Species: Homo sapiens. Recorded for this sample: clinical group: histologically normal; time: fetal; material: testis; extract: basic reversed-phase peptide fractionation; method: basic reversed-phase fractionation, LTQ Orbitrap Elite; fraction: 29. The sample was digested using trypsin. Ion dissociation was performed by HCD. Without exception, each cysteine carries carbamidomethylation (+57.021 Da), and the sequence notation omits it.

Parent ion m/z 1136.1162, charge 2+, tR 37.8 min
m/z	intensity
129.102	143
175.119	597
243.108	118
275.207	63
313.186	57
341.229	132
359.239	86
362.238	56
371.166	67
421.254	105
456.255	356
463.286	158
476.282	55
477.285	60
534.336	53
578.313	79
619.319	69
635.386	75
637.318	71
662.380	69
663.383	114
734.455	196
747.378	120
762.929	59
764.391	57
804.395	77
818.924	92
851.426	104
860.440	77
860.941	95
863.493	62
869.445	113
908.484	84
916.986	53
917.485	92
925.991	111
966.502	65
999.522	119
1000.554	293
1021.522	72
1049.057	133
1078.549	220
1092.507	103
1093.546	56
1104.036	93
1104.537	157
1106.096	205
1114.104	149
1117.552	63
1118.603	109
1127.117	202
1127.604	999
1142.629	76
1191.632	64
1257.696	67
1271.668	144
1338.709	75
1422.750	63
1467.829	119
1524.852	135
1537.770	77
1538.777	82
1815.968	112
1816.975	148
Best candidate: AIRDYQGPLKEHEVTIFVR (confident, 99%)
Molecular formula: C103H163N29O29
Monoisotopic mass: 2270.2172 Da
Share of listed intensity explained: 65%
Bonds covered: 15 of 18
From protein: ATP-citrate synthase (ACLY, P53396)
Observed mass: 2270.218 Da
Peak labels:
175.119	y1
341.229	b3
421.254	y3
456.255	b4
534.336	y4
619.319	b5
635.386	y5
734.455	y6
747.378	b6
762.929	y13^2
804.395	b7
818.924	b14^2
860.440	b15-H2O^2
860.941	b15-NH3^2
863.493	y7
869.445	b15^2
908.484	y15^2
916.986	b16-H2O^2
917.485	b16-H2O^2+i
925.991	b16^2
999.522	b17^2
1000.554	y8
1049.057	b18^2
1127.117	prec-H2O^2
1127.604	prec-NH3^2
1142.629	b10
1257.696	y10
1271.668	b11
1467.829	y12
1524.852	y13
1537.770	b13
1538.777	b13+i
1815.968	y15
1816.975	y15+i
Probable second peptide in the scan: NQQDDGKM(ox)FIGGLSWDTSKK (2+, m/z 1136.04): b2 243.108, y2 275.207, y3 362.238, b3 371.166, y4 463.286, y5 578.313, y6 764.391, y7 851.426, y9 1021.522, y10 1078.549, y11 1191.632, y12 1338.709